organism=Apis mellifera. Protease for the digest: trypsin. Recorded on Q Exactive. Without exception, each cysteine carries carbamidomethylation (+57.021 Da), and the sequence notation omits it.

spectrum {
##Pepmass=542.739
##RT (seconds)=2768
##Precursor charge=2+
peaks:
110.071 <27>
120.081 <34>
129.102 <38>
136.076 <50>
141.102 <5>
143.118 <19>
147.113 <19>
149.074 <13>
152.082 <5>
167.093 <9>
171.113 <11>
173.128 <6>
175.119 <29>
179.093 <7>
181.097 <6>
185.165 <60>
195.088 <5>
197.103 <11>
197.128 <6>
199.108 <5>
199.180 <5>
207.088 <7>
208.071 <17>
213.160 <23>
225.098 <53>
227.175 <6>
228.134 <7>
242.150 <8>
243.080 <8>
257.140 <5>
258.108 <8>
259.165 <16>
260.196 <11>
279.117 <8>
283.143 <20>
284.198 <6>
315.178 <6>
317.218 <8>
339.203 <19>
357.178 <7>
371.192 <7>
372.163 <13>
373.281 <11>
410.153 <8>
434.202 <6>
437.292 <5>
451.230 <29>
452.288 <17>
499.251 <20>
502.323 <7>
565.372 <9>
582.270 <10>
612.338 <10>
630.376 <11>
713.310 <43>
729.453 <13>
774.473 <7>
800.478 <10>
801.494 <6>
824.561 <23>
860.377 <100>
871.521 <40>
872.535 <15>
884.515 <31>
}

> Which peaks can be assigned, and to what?
175.12 [y1 +R] | 451.23 [y3 +FE] | 582.27 [y4 +M] | 713.31 [y5 +M] | 860.38 [y6 +F] | 225.10 [b2 +SH] | 372.16 [b3 +F] | 434.20 [y3-17] | 207.09 [b2-18] | 197.10 [a2] | 410.15 [int. FMM] | 110.07 [immonium H] | 120.08 [immonium F]

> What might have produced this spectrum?
SHFMMFER - 0.99

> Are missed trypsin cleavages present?
Missed cleavages: none.

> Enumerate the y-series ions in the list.
y1, y3, y4, y5 and y6.

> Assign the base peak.
Ion y6 is the peak at m/z 860.377: the last 6 residues (FMMFER), charge 1+.